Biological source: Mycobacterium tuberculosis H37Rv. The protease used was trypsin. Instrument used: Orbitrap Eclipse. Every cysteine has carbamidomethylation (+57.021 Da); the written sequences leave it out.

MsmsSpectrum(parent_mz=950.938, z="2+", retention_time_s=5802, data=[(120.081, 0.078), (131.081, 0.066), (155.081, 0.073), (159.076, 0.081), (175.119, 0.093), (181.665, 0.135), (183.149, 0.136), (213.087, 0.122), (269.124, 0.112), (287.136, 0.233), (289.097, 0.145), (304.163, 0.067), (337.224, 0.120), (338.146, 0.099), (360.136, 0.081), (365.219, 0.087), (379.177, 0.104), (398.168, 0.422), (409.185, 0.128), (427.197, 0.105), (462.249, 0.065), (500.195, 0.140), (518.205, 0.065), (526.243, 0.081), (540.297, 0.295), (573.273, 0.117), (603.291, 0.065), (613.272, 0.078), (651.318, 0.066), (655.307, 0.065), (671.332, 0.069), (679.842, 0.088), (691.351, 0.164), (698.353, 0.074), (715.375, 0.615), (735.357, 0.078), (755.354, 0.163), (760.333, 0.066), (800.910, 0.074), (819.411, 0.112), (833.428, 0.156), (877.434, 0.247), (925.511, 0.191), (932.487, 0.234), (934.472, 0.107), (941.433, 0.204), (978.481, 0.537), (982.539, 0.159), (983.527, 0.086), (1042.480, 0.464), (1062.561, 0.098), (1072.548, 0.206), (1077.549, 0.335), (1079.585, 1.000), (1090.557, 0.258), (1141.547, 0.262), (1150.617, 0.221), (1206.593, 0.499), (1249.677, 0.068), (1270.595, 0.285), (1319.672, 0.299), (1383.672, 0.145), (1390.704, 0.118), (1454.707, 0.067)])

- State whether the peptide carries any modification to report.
  Yes; oxidation on M16.

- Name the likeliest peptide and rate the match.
  SAAGCALEVTWTQFGM[Oxidation]R, probability 99%

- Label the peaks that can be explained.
  175.119 [y1 +R]; 379.177 [y3 +GM[Oxidation]]; 526.243 [y4 +F]; 755.354 [y6 +TQ]; 941.433 [y7 +W]; 1042.480 [y8 +T]; 1141.547 [y9 +V]; 1270.595 [y10 +E]; 1383.672 [y11 +L]; 1454.707 [y12 +A]; 159.076 [b2 +SA]; 287.136 [b4 +AG]; 518.205 [b6 +CA]; 760.333 [b8 +LE]; 462.249 [y4-CH4SO]; 691.351 [y6-CH4SO]; 877.434 [y7-CH4SO]; 978.481 [y8-CH4SO]; 1077.549 [y9-CH4SO]; 1206.593 [y10-CH4SO]; 1319.672 [y11-CH4SO]; 269.124 [b4-H2O]; 500.195 [b6-H2O]; 613.272 [b7-H2O]; 131.081 [a2]; 289.097 [AGC internal]; 360.136 [AAGC internal]; 120.081 [imm(F)]
Probably mixed in: LPASGM[Oxidation]LFVGTPDGQIVAPGPLPSNQAAK (3+), giving 573.273 [b6]; 715.375 [y7]; 833.428 [b8]; 925.511 [y9]; 932.487 [b9]; 982.539 [y10]; 1079.585 [y11]; 1090.557 [b11]; 1150.617 [y12]